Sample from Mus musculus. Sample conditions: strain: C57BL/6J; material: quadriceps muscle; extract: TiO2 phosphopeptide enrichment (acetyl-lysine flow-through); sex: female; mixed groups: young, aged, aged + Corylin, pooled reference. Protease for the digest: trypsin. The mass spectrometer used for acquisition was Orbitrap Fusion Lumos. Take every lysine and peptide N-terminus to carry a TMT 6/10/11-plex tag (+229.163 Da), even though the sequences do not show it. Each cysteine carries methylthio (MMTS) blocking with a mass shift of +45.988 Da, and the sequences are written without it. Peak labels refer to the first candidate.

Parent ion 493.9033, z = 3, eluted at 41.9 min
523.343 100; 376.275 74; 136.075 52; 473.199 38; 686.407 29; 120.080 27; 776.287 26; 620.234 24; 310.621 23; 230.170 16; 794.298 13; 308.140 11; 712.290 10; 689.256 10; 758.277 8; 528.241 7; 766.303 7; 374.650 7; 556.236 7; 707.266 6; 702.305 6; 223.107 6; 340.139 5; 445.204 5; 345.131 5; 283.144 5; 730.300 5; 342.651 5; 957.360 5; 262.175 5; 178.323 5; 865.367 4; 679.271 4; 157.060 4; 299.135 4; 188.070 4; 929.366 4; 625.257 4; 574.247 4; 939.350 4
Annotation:
y2	523.34
y1	376.28
immonium Y	136.08
b1	473.20
y3	686.41
immonium F	120.08
b4-H2O	776.29
b2	620.23
intact tag	230.17
b4	794.30
b3-H2O	689.26
a4	766.30
b2-CH4SO	556.24
b3	707.27
a1	445.20
b4-CH4SO	730.30
b5	957.36
y2 2+	262.18
a3	679.27
a5	929.37
b5-H2O	939.35
Match: Y[Phospho]M[Oxidation]SSYFK 99%
Precursor error: -2.8 ppm | Matched intensity: 78% | Cleavages seen: 6 of 6 | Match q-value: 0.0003 | Protein match: Nebulin (Neb, A0A571BF58) | Taxon: Mus musculus | Measured neutral mass: 1478.688 Da | Order not shown by the fragments: none